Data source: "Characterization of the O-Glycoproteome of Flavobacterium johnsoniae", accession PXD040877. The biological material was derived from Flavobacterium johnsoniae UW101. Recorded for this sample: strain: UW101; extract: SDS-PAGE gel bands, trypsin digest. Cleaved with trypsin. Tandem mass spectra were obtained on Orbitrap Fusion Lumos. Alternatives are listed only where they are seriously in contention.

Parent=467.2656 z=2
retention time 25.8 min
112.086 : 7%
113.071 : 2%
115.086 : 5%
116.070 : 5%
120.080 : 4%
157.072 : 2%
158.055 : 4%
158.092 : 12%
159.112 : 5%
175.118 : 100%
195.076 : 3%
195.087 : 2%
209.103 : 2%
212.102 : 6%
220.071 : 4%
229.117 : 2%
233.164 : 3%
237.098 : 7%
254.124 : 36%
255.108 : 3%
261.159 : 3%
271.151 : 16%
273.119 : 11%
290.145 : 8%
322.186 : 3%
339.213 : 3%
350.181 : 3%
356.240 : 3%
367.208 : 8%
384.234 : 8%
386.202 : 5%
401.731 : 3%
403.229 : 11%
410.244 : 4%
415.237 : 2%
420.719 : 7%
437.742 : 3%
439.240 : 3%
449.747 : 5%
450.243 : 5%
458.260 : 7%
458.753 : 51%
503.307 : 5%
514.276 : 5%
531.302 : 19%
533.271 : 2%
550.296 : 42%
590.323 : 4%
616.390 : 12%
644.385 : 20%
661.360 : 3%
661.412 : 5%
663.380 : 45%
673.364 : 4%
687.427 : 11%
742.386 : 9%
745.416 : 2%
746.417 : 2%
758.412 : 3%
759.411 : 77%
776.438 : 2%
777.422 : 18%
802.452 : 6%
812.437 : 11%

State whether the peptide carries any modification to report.
No, nothing to report.

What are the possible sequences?
NRIFLDR (99%)

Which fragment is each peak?
112.086 -> imm R-NH3, 120.080 -> imm F, 158.092 -> y1-NH3, 175.118 -> y1, 229.117 -> internal-LD, 233.164 -> internal-IF-CO, 254.124 -> b2-NH3, 261.159 -> internal-IF, 271.151 -> b2, 273.119 -> y2-NH3, 290.145 -> y2, 356.240 -> a3, 367.208 -> b3-NH3, 384.234 -> b3, 386.202 -> y3-NH3, 401.731 -> y6-NH3++, 403.229 -> y3, 410.244 -> y6++, 458.260 -> parent-H2O++, 458.753 -> parent-NH3++, 503.307 -> a4, 514.276 -> b4-NH3, 531.302 -> b4, 533.271 -> y4-NH3, 550.296 -> y4, 616.390 -> a5, 644.385 -> b5, 663.380 -> y5, 742.386 -> b6-NH3, 759.411 -> b6, 802.452 -> y6-NH3

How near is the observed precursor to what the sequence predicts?
The theoretical value, m/z 467.2669, yields a relative error of -2.7 ppm.

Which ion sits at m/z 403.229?
The peak at m/z 403.229 is assigned to y3, which represents the last 3 residues (LDR), charge 1+.

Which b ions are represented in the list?
b2, b3, b4, b5 and b6.

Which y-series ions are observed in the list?
y1, y2, y3, y4, y5 and y6.